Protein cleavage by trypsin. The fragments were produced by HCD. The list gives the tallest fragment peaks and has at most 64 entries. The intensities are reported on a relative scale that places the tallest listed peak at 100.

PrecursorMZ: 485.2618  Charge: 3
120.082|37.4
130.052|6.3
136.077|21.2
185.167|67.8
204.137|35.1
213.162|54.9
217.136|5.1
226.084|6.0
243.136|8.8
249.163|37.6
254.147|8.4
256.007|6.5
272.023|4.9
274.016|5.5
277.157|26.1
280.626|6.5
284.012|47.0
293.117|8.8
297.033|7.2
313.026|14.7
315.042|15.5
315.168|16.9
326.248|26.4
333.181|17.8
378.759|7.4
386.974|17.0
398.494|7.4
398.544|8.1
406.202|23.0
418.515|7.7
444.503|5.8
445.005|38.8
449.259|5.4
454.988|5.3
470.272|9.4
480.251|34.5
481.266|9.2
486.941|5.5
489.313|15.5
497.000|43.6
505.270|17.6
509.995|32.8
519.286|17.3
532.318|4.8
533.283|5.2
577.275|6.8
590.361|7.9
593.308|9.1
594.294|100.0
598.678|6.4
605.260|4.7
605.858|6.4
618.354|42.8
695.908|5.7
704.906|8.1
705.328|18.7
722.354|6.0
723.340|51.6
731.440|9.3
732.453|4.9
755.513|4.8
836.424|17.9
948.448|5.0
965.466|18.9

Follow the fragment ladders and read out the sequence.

The precursor at m/z 485.2618 with charge 3+ has a neutral mass of 1452.764 Da.

Stepping through the y ions from the C-terminus, beginning from water plus a proton (19.018):
y2 204.137: +185.119 = possibly G + K
y3 333.181: +129.044 = tentatively E
y4 480.251: +147.070 = F
y5 594.294: +114.043 = N
y6 723.340: +129.046 = E
y7 836.424: +113.084 = L/I
y8 965.466: +129.042 = E
From the last y ion up to MH+: 488.30 = an unread stretch

b ladder, starting at 1.007 for a proton, read from the N-terminus:
b2 213.162: +212.155 = possibly L/I + V
b3 326.248: +113.086 = L/I
b4 489.313: +163.065 = Y
b5 618.354: +129.041 = E
b6 731.440: +113.086 = L/I

So far the sequence reads <212.155>LYELENF<129.044><185.119>, with masses in place of the unread parts. Each L may be isoleucine.

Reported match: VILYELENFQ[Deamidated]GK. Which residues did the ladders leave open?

- VI: calculated 212.152, observed 212.155
- Q[Deamidated]: calculated 129.043, observed 129.044
- GK: calculated 185.116, observed 185.119
Peptide mass: 1452.750 Da (calculated).

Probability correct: 99%
Annotated peaks: imm F at 120.082 | imm Y at 136.077 | a2 at 185.167 | y2 at 204.137 | b2 at 213.162 | internal EL at 243.136 | internal LY-CO at 249.163 | internal LY at 277.157 | internal YE at 293.117 | y3-H2O at 315.168 | b3 at 326.248 | y3 at 333.181 | internal LYE at 406.202 | y4 at 480.251 | b4 at 489.313 | internal ILYE at 519.286 | a5 at 590.361 | y5 at 594.294 | b5 at 618.354 | y6-H2O at 705.328 | y6 at 723.340 | b6 at 731.440 | y7 at 836.424 | y8-NH3 at 948.448 | y8 at 965.466